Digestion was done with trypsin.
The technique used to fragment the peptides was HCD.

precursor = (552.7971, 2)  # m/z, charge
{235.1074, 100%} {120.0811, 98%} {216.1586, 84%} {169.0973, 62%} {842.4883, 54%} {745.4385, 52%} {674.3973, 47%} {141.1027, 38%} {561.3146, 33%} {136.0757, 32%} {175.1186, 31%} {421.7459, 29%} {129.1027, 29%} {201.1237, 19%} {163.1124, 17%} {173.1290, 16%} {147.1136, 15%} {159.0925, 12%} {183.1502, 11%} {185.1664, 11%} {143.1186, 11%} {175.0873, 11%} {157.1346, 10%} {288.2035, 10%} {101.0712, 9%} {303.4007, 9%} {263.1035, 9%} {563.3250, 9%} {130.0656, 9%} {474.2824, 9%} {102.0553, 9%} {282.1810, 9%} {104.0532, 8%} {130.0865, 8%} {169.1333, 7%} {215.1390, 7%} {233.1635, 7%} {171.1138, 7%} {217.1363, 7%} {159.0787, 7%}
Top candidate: DFPALSWLR (prob. 99%)
Theoretical neutral mass: 1103.5764 Da
Explained intensity: 65%
Bonds covered: 7 of 8
Observed mass: 1103.580 Da
Peptide ends: one end was not made by the enzyme
Order taken from the database: D1-F2
Explained peaks:
* 235.1074 = a2
* 120.0811 = Imm-F
* 169.0973 = internal PA
* 842.4883 = y7
* 745.4385 = y6
* 674.3973 = y5
* 141.1027 = internal PA-28
* 561.3146 = y4
* 175.1186 = y1
* 421.7459 = y7(2+)
* 201.1237 = internal LS
* 173.1290 = internal LS-28
* 159.0925 = Imm-W
* 288.2035 = y2
* 263.1035 = b2
* 474.2824 = y3
* 282.1810 = internal PAL